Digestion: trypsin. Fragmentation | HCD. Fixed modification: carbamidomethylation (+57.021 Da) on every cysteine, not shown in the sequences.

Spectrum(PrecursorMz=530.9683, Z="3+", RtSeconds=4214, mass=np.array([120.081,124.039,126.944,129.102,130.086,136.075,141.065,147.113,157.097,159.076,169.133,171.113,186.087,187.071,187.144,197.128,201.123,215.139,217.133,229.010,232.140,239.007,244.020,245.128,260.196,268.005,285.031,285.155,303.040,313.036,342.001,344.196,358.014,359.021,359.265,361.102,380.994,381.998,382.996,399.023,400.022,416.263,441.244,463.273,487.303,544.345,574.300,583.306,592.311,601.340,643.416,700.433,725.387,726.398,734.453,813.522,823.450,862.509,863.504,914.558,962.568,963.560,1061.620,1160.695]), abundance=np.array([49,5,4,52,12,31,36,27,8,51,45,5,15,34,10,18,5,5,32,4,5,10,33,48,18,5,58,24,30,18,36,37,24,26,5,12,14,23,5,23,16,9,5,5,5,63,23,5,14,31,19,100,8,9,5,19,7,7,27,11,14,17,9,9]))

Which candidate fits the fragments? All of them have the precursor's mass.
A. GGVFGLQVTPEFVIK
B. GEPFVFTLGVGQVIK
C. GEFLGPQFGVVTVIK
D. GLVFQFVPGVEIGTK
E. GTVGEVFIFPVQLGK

It is B, GEPFVFTLGVGQVIK.

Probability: 0.99
Peak identities: immonium F at 120.081 | y1-18 at 129.102 | y1-17 at 130.086 | y1 at 147.113 | a2 at 159.076 | b2 at 187.071 | y2 at 260.196 | internal VGQ at 285.155 | internal PFV at 344.196 | y3 at 359.265 | y5 at 544.345 | internal PFVFT at 592.311 | y6 at 643.416 | y7 at 700.433 | y8 at 813.522 | y9 at 914.558 | y10 at 1061.620 | y11 at 1160.695